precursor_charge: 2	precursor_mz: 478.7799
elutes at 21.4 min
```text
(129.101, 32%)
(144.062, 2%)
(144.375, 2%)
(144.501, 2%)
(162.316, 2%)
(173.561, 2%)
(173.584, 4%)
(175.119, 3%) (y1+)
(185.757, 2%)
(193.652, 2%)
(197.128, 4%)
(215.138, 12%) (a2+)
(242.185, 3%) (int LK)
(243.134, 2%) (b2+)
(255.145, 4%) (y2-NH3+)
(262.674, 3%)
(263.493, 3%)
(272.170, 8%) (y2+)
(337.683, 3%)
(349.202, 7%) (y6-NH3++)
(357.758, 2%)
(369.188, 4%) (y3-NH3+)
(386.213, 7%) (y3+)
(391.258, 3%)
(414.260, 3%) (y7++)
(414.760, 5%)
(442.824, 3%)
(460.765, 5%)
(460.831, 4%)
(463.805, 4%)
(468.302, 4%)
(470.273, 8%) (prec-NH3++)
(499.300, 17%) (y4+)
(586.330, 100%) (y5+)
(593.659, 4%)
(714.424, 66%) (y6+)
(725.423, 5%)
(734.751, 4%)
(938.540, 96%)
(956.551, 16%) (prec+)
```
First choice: ELKSLNPR
ID confidence: 0.99
Chemical formula: C41H73N13O13
Monoisotopic mass: 955.5451 Da
Precursor mass error: +0.2 ppm
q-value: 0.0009
Protein match: Myeloperoxidase (MPO, P05164)
Location: 429-436
Precursor neutral mass: 955.545 Da
Specificity: one end was not made by the enzyme
Order not shown by the fragments: none

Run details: Sample organism: Homo sapiens. Conditions of this sample: material: kidney matrix stone; clinical group: nephrolithiasis; extract: guanidine HCl/EDTA protein extract, tryptic digest. Cleaved with trypsin. Measurements were performed with Orbitrap Fusion as the instrument.